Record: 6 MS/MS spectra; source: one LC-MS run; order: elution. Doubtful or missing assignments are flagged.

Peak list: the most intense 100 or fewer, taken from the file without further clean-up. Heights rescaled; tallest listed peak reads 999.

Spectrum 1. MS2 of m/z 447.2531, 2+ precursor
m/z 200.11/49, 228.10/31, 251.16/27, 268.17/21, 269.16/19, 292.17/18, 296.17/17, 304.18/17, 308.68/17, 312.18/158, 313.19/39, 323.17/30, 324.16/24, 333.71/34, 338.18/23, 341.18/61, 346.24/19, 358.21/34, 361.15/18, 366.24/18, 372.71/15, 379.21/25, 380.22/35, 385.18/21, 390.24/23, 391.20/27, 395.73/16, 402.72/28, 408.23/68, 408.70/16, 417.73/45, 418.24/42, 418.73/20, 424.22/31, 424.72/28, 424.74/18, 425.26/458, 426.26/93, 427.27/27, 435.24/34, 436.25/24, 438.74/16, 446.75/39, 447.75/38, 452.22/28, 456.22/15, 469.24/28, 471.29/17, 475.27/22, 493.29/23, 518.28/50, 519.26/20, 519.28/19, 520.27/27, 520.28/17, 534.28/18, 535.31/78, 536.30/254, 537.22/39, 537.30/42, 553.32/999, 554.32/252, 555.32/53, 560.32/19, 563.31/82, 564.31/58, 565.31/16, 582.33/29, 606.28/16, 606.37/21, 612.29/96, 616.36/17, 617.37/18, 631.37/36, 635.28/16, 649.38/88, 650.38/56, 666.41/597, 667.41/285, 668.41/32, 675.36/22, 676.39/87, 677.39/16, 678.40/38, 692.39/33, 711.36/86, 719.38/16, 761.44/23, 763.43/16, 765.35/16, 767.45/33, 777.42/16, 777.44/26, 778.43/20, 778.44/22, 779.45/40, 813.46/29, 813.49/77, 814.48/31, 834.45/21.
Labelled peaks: 312.18 [y2]; 333.71 [y5^2]; 408.23 [y3-NH3]; 425.26 [y3]; 536.30 [y4-NH3]; 537.30 [y4-NH3 M+1]; 553.32 [y4]; 554.32 [y4 M+1]; 649.38 [y5-NH3]; 650.38 [y5-NH3 M+1]; 666.41 [y5]; 667.41 [y5 M+1]; 668.41 [y5 M+2]
Interpretation: EPIQLHR picked at isotope +1, probability 0.60
Measured neutral mass: 892.492 Da (M+1 peak)

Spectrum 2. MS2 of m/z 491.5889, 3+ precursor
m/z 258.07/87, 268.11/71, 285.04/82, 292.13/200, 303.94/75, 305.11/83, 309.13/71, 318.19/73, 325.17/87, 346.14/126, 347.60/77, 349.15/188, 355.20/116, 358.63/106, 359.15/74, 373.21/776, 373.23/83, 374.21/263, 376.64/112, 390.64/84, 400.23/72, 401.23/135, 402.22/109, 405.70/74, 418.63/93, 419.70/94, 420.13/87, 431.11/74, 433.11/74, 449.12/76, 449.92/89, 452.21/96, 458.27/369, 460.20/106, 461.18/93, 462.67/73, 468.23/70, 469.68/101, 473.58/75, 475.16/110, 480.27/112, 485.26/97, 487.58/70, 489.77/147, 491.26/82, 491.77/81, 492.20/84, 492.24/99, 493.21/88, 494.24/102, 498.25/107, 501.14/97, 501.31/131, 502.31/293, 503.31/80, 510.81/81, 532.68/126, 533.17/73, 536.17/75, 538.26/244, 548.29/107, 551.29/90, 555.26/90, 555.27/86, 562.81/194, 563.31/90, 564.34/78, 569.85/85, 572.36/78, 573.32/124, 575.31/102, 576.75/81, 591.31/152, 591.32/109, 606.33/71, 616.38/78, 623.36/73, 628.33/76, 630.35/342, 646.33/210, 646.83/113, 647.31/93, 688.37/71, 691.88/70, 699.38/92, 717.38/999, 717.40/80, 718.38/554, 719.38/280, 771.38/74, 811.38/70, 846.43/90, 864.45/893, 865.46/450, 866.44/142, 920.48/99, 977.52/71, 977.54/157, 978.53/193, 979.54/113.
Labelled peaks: 292.13 [b2]; 318.19 [GFL internal]; 349.15 [b3]; 355.20 [y3-H2O]; 373.21 [y3]; 480.27 [y8-H2O^2]; 501.31 [y4]; 562.81 [y9^2]; 563.31 [y9^2 M+1]; 591.31 [y10^2]; 630.35 [y5]; 646.33 [y11-H2O^2]; 646.83 [y11-H2O^2 M+1]; 717.38 [y6]; 718.38 [y6 M+1]; 719.38 [y6 M+2]; 864.45 [y7]; 977.52 [y8]
Interpretation: YQGFLFSEKPEK, probability 0.99
PTMs: none | Bonds covered: 8 of 11 | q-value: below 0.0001 | Measured neutral mass: 1471.745 Da | Termini: one end was not made by the enzyme

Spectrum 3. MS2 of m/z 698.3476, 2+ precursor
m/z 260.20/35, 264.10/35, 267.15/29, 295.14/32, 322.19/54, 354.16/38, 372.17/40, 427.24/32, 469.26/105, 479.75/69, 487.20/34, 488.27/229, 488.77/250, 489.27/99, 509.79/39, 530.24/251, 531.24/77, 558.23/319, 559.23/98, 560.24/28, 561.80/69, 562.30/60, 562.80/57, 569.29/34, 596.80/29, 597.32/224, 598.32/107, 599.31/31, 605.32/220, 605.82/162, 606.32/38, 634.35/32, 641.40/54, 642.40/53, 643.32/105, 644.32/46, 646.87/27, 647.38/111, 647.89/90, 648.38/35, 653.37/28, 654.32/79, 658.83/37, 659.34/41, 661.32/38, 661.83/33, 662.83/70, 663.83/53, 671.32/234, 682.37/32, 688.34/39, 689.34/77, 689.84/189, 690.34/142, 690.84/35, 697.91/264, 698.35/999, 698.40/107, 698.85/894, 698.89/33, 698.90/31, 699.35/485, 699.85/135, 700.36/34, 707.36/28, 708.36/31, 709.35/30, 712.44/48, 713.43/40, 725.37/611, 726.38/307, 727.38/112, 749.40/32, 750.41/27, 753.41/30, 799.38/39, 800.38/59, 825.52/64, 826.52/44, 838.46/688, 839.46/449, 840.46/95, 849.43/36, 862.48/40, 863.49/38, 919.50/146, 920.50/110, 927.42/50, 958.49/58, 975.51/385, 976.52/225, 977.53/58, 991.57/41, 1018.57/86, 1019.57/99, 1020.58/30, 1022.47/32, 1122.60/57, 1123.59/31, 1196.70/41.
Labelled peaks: 322.19 [y2]; 469.26 [y3]; 479.75 [y7-NH3^2]; 487.20 [DSFH internal]; 488.27 [y7^2]; 488.77 [y7^2 M+1]; 489.27 [y7^2 M+2]; 530.24 [a5]; 531.24 [a5 M+1]; 558.23 [b5]; 559.23 [b5 M+1]; 560.24 [b5 M+2]; 561.80 [y8^2]; 596.80 [y9-NH3^2]; 597.32 [y4]; 598.32 [y4 M+1]; 605.32 [y9^2]; 605.82 [y9^2 M+1]; 606.32 [y9^2 M+2]; 643.32 [a6]; 644.32 [a6 M+1]; 654.32 [y10-NH3^2]; 662.83 [y10^2]; 671.32 [b6]; 689.34 [precursor-H2O^2]; 689.84 [precursor-NH3^2]; 690.34 [precursor-NH3^2 M+1]; 690.84 [precursor-NH3^2 M+2]; 698.35 [precursor^2]; 698.85 [precursor^2 M+1]; 699.35 [precursor^2 M+2]; 699.85 [precursor^2 M+3]; 708.36 [y5-NH3]; 725.37 [y5]; 726.38 [y5 M+1]; 727.38 [y5 M+2]; 799.38 [b7]; 838.46 [y6]; 839.46 [y6 M+1]; 840.46 [y6 M+2]; 927.42 [b8]; 958.49 [y7-NH3]; 975.51 [y7]; 976.52 [y7 M+1]; 977.53 [y7 M+2]; 1122.60 [y8]; 1123.59 [y8 M+1]
Interpretation: ADSFHLQQFFR, probability 0.99
PTMs: none | Bonds covered: 9 of 10 | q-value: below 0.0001 | Measured neutral mass: 1394.681 Da | Termini: one end was not made by the enzyme

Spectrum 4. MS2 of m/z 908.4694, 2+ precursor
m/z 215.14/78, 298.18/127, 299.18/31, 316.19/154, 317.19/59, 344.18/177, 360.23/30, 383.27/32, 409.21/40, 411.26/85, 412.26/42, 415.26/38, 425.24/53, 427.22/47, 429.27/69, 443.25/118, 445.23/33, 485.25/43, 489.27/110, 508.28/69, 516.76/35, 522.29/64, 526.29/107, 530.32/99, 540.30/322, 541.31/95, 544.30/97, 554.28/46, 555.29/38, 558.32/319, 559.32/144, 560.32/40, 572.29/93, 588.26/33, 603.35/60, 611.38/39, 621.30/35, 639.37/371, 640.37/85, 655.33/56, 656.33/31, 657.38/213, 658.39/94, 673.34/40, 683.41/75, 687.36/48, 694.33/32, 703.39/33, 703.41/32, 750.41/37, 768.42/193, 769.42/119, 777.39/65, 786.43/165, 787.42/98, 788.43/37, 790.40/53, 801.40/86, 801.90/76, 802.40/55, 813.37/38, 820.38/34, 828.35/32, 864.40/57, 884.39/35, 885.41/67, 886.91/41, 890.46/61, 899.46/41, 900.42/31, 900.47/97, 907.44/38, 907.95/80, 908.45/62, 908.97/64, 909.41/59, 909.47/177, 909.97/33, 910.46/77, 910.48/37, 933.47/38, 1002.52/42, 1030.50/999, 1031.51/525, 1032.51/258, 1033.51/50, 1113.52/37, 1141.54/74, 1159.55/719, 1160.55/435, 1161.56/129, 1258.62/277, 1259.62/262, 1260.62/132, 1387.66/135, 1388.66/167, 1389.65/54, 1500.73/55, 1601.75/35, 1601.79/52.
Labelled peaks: 215.14 [b2]; 298.18 [b3-H2O]; 299.18 [b3-H2O M+1]; 316.19 [b3]; 317.19 [b3 M+1]; 344.18 [TLE internal]; 360.23 [y3]; 411.26 [b4-H2O]; 429.27 [b4]; 443.25 [TLEV internal]; 489.27 [y4]; 530.32 [a5]; 540.30 [b5-H2O]; 541.31 [b5-H2O M+1]; 558.32 [b5]; 559.32 [b5 M+1]; 560.32 [b5 M+2]; 621.30 [y11-NH3^2]; 639.37 [b6-H2O]; 640.37 [b6-H2O M+1]; 657.38 [b6]; 658.39 [b6 M+1]; 694.33 [y12^2]; 703.39 [y6]; 768.42 [b7-H2O]; 769.42 [b7-H2O M+1]; 786.43 [b7]; 801.40 [y14^2]; 801.90 [y14^2 M+1]; 802.40 [y14^2 M+2]; 899.46 [precursor-H2O^2]; 933.47 [y8]; 1030.50 [y9]; 1031.51 [y9 M+1]; 1032.51 [y9 M+2]; 1033.51 [y9 M+3]; 1113.52 [b10]; 1141.54 [y10-H2O]; 1159.55 [y10]; 1160.55 [y10 M+1]; 1161.56 [y10 M+2]; 1258.62 [y11]; 1259.62 [y11 M+1]; 1260.62 [y11 M+2]; 1387.66 [y12]; 1388.66 [y12 M+1]; 1500.73 [y13]; 1601.79 [y14]
Interpretation: TITLEVEPS(fo)DTIENVK, probability 0.85
PTMs: formylation on S9 | Bonds covered: 10 of 15 | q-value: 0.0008 | Measured neutral mass: 1814.924 Da

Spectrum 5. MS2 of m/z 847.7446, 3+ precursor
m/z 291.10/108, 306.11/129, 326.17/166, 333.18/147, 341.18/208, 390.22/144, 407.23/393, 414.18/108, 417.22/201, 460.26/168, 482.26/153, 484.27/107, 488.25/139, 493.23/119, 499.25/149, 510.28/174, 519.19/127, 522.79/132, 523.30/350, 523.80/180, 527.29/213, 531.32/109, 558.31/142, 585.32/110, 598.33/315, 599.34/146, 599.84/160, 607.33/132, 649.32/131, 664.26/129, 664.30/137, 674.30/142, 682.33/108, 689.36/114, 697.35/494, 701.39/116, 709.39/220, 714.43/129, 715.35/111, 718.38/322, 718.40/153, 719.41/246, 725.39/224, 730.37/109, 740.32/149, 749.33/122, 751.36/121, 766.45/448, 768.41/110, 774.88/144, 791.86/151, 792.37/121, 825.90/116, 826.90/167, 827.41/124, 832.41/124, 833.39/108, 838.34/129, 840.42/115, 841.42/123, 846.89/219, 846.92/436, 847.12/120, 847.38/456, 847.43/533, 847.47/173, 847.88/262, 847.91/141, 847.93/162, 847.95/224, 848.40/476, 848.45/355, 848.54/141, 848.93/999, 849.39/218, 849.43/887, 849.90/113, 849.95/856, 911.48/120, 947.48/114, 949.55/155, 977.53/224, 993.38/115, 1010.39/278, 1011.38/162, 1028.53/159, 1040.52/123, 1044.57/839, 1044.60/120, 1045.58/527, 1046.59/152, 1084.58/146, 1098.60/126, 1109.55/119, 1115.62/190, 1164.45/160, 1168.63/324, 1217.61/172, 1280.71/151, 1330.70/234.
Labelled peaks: 407.23 [y3]; 522.79 [y9^2]; 558.31 [y10^2]; 689.36 [y12^2]; 719.41 [y6]; 1010.39 [b10]; 1044.57 [y9]; 1045.58 [y9 M+1]; 1046.59 [y9 M+2]; 1098.60 [y10-NH3]; 1115.62 [y10]; 1164.45 [b12]
Interpretation: GDVM(ox)STAC(pam)GTPGYVAPEVLAQKPY, probability 0.40
Measured neutral mass: 2540.212 Da

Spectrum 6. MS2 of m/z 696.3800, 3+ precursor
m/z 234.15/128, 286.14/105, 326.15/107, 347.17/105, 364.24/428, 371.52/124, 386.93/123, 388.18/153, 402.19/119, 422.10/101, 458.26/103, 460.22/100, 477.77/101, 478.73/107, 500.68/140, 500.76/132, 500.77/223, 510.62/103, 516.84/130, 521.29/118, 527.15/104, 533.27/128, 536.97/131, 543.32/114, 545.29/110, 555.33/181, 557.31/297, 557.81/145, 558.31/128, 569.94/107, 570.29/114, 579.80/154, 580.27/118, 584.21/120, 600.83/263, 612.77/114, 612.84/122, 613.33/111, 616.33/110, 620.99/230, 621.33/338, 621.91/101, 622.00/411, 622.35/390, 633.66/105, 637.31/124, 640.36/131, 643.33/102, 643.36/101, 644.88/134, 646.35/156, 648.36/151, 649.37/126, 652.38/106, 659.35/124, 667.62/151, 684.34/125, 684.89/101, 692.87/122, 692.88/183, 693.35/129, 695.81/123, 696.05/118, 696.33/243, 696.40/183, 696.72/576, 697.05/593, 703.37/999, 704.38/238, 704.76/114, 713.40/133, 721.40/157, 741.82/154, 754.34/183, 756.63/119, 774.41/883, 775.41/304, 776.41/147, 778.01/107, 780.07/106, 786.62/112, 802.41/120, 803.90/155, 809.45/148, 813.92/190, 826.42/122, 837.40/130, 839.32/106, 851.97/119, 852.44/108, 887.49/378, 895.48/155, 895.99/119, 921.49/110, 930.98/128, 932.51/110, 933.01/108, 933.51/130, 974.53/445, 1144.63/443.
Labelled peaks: 364.24 [b3]; 500.77 [b9^2]; 533.27 [y5]; 557.31 [b10^2]; 557.81 [b10^2 M+1]; 558.31 [b10^2 M+2]; 600.83 [b11^2]; 620.99 [y18^3]; 621.33 [y18^3 M+1]; 646.35 [y6]; 648.36 [b12-H2O^2]; 692.88 [b13^2]; 693.35 [b6]; 703.37 [y7]; 704.38 [y7 M+1]; 721.40 [b14^2]; 774.41 [y8]; 803.90 [y16-H2O^2]; 887.49 [y9]; 921.49 [b18^2]; 930.98 [y18^2]; 974.53 [y10]; 1144.63 [y12]
Interpretation: ILHVDN(deam)HIGISIAGLTADAR, probability 0.95
PTMs: deamidation on N6 | Bonds covered: 12 of 19 | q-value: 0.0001 | Measured neutral mass: 2086.118 Da

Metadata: The sample was prepared from Homo sapiens. Recorded for this sample: material: cerebral cortex; clinical group: chronic traumatic encephalopathy; extract: sarkosyl-insoluble fraction. The peptides result from digestion with trypsin. The spectra were recorded on timsTOF Pro.